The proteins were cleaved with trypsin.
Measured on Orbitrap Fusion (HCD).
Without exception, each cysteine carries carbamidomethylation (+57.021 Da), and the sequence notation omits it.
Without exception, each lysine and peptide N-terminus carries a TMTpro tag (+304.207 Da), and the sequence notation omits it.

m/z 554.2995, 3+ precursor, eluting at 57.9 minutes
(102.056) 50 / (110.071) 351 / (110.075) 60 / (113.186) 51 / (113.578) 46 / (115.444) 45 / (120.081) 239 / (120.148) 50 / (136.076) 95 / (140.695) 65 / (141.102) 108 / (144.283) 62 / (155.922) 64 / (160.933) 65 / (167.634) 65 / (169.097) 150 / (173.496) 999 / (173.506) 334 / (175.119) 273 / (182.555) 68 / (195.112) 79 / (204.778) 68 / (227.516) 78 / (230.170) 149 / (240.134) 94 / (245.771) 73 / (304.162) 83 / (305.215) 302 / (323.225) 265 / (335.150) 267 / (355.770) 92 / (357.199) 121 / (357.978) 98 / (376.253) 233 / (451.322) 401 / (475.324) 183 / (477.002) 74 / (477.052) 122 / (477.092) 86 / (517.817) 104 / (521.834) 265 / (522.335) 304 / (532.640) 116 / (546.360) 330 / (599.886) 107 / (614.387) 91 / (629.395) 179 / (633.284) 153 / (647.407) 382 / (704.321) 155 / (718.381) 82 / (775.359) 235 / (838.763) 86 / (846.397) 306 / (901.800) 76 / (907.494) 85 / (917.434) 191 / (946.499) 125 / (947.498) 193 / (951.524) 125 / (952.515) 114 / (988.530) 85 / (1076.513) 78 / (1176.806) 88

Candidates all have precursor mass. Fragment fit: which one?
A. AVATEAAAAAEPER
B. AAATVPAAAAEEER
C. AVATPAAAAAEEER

C, i.e. AVATPAAAAAEEER. b and y ions with a match: 6 for A, 7 for B and 11 for C.

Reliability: firm
Identified fragments: 175.119: y1; 304.162: y2; 633.284: y5; 704.321: y6; 775.359: y7; 846.397: y8; 917.434: y9; 376.253: b1; 475.324: b2; 546.360: b3; 647.407: b4; 629.395: b4-H2O; 240.134: PAA internal; 102.056: imm E; 305.215: whole tag